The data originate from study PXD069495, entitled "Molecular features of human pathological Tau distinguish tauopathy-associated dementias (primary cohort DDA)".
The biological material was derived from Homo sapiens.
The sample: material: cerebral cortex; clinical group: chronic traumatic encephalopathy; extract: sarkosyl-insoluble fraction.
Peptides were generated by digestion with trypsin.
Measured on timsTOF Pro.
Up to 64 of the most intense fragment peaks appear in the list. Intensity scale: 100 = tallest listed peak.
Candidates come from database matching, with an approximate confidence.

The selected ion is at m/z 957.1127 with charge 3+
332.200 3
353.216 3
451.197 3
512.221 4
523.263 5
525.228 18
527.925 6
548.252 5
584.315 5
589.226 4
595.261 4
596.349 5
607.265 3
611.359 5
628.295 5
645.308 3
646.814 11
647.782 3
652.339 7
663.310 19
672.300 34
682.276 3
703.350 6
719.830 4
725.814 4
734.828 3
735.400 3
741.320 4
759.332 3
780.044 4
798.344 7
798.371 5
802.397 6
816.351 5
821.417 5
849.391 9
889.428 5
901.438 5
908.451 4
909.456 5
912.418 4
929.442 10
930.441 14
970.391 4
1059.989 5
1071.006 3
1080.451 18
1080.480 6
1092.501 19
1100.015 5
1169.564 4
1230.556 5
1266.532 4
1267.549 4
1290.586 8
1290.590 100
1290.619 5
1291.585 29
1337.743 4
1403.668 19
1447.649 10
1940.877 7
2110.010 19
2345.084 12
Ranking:
1) [-17.0265]-QLGENFSGIYC[+71.0371]SLLPLGC[+71.0371]WSADSQR (99%)
Modifications: cyclisation to pyroglutamate on the N-terminus, propionamide on C11 and propionamide on C18; Mass error: -1.7 ppm; Share of listed intensity explained: 62%; Backbone bonds with an ion: 13 of 24; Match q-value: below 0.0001; From protein: Acylamino-acid-releasing enzyme (APEH, P13798); Organism: Homo sapiens; Residues whose order the peaks leave open: Q1-N5, S12-L13, P15-L16, S20-R25
Fragment annotation:
- y11, 1290.590
- b6, 672.300
- y11 M+1, 1291.585
- y12, 1403.668
- y6, 663.310
- b10, 1092.501
- y9, 1080.451
- b5, 525.228
- y20, 2345.084
- b9, 929.442
- y7, 849.391
- b8-H2O, 798.344
- y16, 1940.877
- y14++, 802.397
- y15++, 889.428
- a9, 901.438
- b8, 816.351
- internal PLGC[+71.0371]W, 628.295
- b9-NH3, 912.418
- b11, 1266.532
- y8++, 512.221
- b7-H2O, 741.320
- internal IYC[+71.0371], 451.197
- b7, 759.332